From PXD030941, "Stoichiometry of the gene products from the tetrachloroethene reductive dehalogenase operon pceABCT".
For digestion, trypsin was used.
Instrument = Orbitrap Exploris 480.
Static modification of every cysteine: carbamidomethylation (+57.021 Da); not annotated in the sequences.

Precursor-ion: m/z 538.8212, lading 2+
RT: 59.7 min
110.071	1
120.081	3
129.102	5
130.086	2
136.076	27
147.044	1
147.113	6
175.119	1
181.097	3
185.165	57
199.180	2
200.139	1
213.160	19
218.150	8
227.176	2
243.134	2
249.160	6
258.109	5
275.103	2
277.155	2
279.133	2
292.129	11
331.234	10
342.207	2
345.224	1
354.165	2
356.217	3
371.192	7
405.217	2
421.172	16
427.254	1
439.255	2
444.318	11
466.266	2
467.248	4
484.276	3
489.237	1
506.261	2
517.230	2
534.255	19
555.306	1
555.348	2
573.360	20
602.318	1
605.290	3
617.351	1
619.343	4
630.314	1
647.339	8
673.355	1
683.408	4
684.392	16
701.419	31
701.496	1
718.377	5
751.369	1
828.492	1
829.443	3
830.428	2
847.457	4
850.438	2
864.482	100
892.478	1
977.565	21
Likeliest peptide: VLYQELLAK
Probability: 99%
PTMs: none; Chemical formula: C51H85N11O14; Explained intensity: 86%; Stretches of unproven order: none
Ion assignments: y1-H2O at 129.10 | y1-NH3 at 130.09 | imm. Y at 136.08 | y1 at 147.11 | a2 at 185.17 | int LL-CO at 199.18 | y2-H2O at 200.14 | b2 at 213.16 | y2 at 218.15 | int LL at 227.18 | int EL at 243.13 | int LY-CO at 249.16 | int QE at 258.11 | int LY at 277.16 | int YQ at 292.13 | y3 at 331.23 | y6-H2O^2 at 342.21 | int ELL at 356.22 | int QEL at 371.19 | int YQE at 421.17 | int ELLA at 427.25 | y4 at 444.32 | int QELL at 484.28 | int LYQE at 534.26 | y5-H2O at 555.35 | y5 at 573.36 | y6-H2O at 683.41 | y6-NH3 at 684.39 | y6 at 701.42 | y7-NH3 at 847.46 | y7 at 864.48 | y8 at 977.57